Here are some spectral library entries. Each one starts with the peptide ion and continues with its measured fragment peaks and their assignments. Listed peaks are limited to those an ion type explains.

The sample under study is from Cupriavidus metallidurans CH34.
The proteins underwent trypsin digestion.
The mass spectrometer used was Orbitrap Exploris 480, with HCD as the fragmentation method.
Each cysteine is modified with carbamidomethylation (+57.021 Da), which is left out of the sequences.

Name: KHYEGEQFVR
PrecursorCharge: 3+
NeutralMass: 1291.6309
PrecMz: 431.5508
mz: [136.075, 158.092, 159.077, 175.119, 187.072, 219.149, 247.144, 249.134, 257.161, 265.118, 266.159, 273.135, 274.187, 293.114, 301.128, 308.147, 404.230, 411.217, 412.198, 421.255, 429.226, 532.288, 540.256, 549.312, 615.292, 735.385]
i: [0.744, 0.137, 0.105, 0.860, 0.124, 0.133, 0.086, 0.332, 0.132, 0.100, 0.329, 0.055, 0.511, 0.106, 0.173, 0.073, 0.079, 0.070, 0.121, 1.000, 0.151, 0.582, 0.059, 0.479, 0.096, 0.092]
assignment: ["imm Y", "y1-NH3", "internal-EG-CO", "y1", "internal-EG", "internal-FV-CO", "internal-FV", "b2-NH3", "y2-NH3", "internal-YE-CO", "b2", "internal-HY-CO", "y2", "internal-YE", "internal-HY", "b5^2+", "y3-NH3", "b3-H2O", "b3-NH3", "y3", "b3", "y4-NH3", "b4-H2O", "y4", "b5", "y6"]
Certainty: 99%

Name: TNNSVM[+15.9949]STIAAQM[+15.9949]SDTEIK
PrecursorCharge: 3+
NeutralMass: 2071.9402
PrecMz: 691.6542
mz: [199.069, 216.098, 260.196, 330.138, 417.171, 490.285, 605.318, 645.276, 834.330, 839.386, 903.445, 950.420, 1038.488, 1045.512, 1109.515]
i: [0.455, 0.931, 1.000, 0.504, 0.393, 0.502, 0.536, 0.491, 0.509, 0.711, 0.630, 0.722, 0.873, 0.737, 0.689]
assignment: ["b2-NH3", "b2", "y2", "b3", "b4", "y4", "y5", "b6-H2O", "b8-NH3", "y7", "y8-CH4SO", "y8-NH3", "y9", "y10-CH4SO", "y10"]
Certainty: 99%